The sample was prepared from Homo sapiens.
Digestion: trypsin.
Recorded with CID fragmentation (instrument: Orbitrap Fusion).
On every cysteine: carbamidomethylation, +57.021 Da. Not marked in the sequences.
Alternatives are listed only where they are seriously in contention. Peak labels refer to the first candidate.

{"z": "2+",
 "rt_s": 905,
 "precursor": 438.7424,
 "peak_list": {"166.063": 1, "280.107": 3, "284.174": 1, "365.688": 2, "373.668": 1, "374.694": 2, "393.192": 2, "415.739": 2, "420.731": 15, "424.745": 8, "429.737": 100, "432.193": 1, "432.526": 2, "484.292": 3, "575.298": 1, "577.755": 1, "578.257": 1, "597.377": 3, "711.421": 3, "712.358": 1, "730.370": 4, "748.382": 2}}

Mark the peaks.
precursor-H2O++	429.737
b6	730.370
y4	484.292
y5	597.377
y6	711.421
b2	280.107
b6++	365.688
b3	393.192
b5-H2O	575.298
b1	166.063
y2	284.174
b6-H2O	712.358

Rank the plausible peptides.
(fo)-HNLSLHK - 0.90